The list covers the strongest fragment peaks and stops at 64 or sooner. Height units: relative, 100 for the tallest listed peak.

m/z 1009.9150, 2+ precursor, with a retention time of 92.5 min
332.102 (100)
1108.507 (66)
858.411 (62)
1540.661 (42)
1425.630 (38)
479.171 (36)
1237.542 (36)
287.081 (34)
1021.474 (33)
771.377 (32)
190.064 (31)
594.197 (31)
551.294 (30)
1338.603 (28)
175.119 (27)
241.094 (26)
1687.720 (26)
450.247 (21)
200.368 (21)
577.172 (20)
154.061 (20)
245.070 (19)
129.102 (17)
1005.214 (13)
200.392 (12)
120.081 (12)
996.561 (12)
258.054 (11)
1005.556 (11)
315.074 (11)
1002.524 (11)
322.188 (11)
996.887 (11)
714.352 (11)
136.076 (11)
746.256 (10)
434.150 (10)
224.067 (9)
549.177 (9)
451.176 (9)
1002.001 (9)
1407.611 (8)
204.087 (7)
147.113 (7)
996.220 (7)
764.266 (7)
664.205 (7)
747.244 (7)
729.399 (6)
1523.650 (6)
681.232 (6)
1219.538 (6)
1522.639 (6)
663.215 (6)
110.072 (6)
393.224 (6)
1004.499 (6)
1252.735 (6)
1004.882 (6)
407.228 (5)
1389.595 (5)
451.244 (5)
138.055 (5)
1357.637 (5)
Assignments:
* 175.119 = y1
* 322.188 = y2
* 393.224 = y3
* 450.247 = y4
* 551.294 = y5
* 714.352 = y6
* 771.377 = y7
* 858.411 = y8
* 1021.474 = y9
* 1108.507 = y10
* 1237.542 = y11
* 1338.603 = y12
* 1425.630 = y13
* 1540.661 = y14
* 1687.720 = y15
* 332.102 = b2
* 479.171 = b3
* 594.197 = b4
* 681.232 = b5
* 1219.538 = y11-H2O
* 1407.611 = y13-H2O
* 1522.639 = y14-H2O
* 315.074 = b2-NH3
* 577.172 = b4-NH3
* 663.215 = b5-H2O
* 664.205 = b5-NH3
* 764.266 = b6-H2O
* 190.064 = a1
* 451.176 = a3
* 120.081 = F immonium
* 136.076 = Y immonium
* 1523.650 = y14-H2O iso1
Best candidate: (cam)-C(cam)NFDSTESYSGYTGAFR
Estimated confidence: 0.70
Close rivals: another sequence or form (confidence 0.30)

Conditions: The sample was prepared from Tenebrio molitor. Conditions of this sample: material: ovary; time: 1 days post-eclosion. Enzyme used for proteolysis: trypsin. The mass spectrometer used was Q Exactive HF, with HCD as the fragmentation method.